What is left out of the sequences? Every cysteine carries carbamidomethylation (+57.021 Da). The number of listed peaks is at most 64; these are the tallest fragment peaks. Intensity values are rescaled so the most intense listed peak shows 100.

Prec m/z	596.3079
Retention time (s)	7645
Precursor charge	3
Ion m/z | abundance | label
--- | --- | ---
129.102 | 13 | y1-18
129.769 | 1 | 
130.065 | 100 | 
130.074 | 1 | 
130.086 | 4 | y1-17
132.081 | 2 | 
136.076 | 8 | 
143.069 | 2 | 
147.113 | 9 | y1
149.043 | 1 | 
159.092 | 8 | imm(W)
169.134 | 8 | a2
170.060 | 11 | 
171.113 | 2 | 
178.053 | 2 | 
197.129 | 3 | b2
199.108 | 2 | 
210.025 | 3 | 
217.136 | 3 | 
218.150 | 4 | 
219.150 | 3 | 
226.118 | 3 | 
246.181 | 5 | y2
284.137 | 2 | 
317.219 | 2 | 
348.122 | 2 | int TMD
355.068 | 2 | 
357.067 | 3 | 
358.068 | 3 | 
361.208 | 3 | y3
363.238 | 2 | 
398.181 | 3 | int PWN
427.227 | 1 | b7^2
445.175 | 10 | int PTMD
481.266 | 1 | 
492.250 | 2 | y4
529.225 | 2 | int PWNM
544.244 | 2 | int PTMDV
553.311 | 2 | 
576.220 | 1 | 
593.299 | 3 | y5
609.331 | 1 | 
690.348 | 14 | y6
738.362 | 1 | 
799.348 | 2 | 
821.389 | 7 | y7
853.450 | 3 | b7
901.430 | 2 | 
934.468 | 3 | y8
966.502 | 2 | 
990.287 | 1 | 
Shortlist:
#1 PVKPWNMLMPTMDVK: very strong
Modifications: none | Monoisotopic mass: 1785.8980 Da | Intensity explained: 37% | Bond coverage: 9 of 14 | Taxon: Leishmania tarentolae | Observed mass: 1785.902 Da | Residues the ladder does not order: P1-V2, K3-M7

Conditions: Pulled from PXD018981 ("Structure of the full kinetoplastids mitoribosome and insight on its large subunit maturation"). Organisms in this study: Leishmania tarentolae and Trypanosoma cruzi cruzi. The peptides come from proteins digested with trypsin. Run on Q Exactive, fragmented with HCD.